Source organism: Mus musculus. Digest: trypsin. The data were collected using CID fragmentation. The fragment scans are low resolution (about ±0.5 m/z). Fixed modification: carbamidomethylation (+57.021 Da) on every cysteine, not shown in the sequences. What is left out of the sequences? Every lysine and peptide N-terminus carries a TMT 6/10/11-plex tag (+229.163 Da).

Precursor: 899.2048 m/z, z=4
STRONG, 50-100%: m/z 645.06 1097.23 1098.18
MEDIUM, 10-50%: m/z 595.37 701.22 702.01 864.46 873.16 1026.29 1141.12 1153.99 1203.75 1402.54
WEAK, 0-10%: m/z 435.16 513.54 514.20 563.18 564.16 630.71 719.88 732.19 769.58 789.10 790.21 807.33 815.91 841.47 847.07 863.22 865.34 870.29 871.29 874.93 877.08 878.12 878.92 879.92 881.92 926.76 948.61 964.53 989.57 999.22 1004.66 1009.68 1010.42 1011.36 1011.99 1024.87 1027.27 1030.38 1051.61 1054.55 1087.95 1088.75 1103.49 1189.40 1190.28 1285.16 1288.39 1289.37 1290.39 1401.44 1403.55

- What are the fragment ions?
  y3 435.16; b3 514.20; y4 563.18; y4 iso1 564.16; b8^2 595.37; b10^2 701.22; b6 863.22; y15^2 870.29; y8 964.53; b15^2 1009.68; b7 1026.29; b7 iso1 1027.27; y19^2 1097.23; y20^2 1153.99; b8 1189.40; b8 iso1 1190.28; b9 1288.39; b10 1401.44; b23^2 1402.54

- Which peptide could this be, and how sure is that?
  VQGYEGYYVLPVEQYPELADSSSNIQFLR (high, 99%)